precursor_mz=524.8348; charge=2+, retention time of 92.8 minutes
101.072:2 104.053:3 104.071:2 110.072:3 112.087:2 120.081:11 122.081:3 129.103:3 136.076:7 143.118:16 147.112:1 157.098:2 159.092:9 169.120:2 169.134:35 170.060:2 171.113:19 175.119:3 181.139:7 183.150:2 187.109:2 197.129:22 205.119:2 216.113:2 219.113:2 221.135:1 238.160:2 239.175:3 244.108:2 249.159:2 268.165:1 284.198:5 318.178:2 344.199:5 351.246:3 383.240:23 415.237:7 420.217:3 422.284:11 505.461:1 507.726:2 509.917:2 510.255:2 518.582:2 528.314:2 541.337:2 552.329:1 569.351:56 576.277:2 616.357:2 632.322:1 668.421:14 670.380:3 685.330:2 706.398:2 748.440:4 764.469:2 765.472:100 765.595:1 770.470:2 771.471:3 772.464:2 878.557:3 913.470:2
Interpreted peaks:
181.139: y1
238.160: y2
351.246: y3
422.284: y4
569.351: y5
668.421: y6
765.472: y7
383.240: y7++
878.557: y8
171.113: b2
284.198: b3
221.135: y2-NH3
552.329: y5-NH3
748.440: y7-NH3
143.118: a2
169.134: internal PV-CO
197.129: internal PV
219.113: internal FA
344.199: internal PVF
415.237: internal PVFA
120.081: imm(F)
Best candidate: GLIPVFALGR[Label:13C(6)]
Assignment confidence: confident, 99%
Alternatives: n/a
Mods: a heavy SILAC label on R10
Mass error: +1.4 ppm
Matched intensity: 78%
Stretches of unproven order: G1-L2

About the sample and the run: The origin of the sample is Homo sapiens. Recorded for this sample: strain: SNU-1; material: cells; health: stomach cancer; fraction: fraction 7. For digestion, trypsin was used. The instrument was Q Exactive, and the fragmentation method was HCD.